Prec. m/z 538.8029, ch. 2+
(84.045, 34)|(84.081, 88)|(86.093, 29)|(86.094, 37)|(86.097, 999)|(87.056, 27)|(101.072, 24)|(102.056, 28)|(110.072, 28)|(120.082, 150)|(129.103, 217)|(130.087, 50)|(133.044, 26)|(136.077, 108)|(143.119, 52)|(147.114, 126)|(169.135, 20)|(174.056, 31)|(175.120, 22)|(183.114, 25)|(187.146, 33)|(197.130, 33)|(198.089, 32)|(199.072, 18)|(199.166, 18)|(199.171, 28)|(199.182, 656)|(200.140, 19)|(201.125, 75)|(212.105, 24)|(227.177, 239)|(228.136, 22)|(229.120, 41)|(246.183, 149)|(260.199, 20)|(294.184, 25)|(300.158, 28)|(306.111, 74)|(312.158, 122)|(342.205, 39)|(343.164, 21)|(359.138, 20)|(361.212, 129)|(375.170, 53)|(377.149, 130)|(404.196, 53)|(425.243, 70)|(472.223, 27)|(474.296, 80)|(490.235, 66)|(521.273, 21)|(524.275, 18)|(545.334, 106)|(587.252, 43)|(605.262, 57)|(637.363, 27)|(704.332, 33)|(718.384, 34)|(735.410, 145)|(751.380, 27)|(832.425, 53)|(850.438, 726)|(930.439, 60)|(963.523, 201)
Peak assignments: 147.11 is y1; 361.21 is y3; 474.30 is y4; 377.15 is b3; 490.24 is b4; 129.10 is y1-H2O; 130.09 is y1-NH3; 359.14 is b3-H2O; 472.22 is b4-H2O; 84.08 is imm(K-NH3); 86.10 is imm(L/I); 87.06 is imm(N); 120.08 is imm(F)
Ranked matches:
1. N[+0.9840]NFIILVN[+0.9840]K - 0.50
2. NN[+0.9840]FIILVN[+0.9840]K - 0.50
Positional isomers that this scan does not fully resolve.
Neutral mass: 1075.591 Da

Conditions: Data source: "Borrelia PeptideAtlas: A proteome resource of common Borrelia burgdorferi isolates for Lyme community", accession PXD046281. Taxon: Borreliella burgdorferi. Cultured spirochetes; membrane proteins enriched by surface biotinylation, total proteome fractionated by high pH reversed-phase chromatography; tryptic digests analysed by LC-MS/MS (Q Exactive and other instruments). Recorded for this sample: run type: fraction series; strain: B31-5A4; extract: total proteome, high pH reversed-phase fractionation; fraction: fraction 4.